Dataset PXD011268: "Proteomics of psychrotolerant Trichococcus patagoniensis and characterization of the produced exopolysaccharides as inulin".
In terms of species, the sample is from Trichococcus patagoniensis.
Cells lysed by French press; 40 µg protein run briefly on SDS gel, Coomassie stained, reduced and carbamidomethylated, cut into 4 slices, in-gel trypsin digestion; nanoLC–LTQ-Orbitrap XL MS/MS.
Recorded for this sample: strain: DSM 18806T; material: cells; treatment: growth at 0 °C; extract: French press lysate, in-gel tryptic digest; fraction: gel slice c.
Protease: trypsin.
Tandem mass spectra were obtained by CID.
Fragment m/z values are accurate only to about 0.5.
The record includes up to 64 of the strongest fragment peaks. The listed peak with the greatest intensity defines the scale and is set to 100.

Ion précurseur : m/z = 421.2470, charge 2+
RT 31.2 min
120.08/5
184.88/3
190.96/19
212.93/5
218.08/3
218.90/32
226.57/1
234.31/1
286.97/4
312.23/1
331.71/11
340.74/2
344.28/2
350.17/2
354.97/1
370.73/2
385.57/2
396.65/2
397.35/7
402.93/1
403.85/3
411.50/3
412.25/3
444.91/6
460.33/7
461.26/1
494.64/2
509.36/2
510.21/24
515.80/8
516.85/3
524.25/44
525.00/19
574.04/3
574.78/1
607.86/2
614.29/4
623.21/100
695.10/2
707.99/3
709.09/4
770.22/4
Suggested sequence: AFLLYSK (99%)
Formula: C42H64N8O10; Error: +5.8 ppm; Backbone bonds with an ion: 4 of 6; Protein: Pseudouridine synthase (C8U37_12715, A0A2T5I9Y5); Protein positions: 313-319; Residues the ladder does not order: Y5-K7
Fragment matches: Imm-F 120.08 | a2 190.96 | b2 218.90 | b3 331.71 | p-H2O^2 412.25 | b4 444.91 | y4 510.21 | y5 623.21 | y6 770.22